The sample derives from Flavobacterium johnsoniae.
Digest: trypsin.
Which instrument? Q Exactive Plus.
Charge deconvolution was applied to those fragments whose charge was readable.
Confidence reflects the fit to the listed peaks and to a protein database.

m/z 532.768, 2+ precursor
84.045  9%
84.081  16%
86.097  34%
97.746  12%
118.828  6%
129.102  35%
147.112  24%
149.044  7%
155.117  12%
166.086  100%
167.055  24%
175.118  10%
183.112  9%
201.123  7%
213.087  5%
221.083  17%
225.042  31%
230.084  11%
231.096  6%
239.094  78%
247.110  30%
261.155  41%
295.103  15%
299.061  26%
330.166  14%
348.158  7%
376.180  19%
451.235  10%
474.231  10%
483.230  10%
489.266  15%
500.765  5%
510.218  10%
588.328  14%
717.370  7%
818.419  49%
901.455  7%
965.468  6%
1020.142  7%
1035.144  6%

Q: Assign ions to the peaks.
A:
m/z 84.045: imm. E-H2O
m/z 84.081: imm. K-NH3
m/z 86.097: imm. L/I
m/z 129.102: y1-H2O
m/z 147.112: y1
m/z 183.112: b2-CH4SO
m/z 247.110: b2
m/z 261.155: y2
m/z 330.166: int. TEV
m/z 348.158: b3
m/z 376.180: y3
m/z 451.235: y8-CH4SO++
m/z 474.231: y8-H2O++
m/z 483.230: y8++
m/z 489.266: y4
m/z 500.765: p-CH4SO++
m/z 588.328: y5
m/z 717.370: y6
m/z 818.419: y7
m/z 901.455: y8-CH4SO
m/z 965.468: y8

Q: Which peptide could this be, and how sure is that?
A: VM[Oxidation]TEVLDNK
Confidence: 99%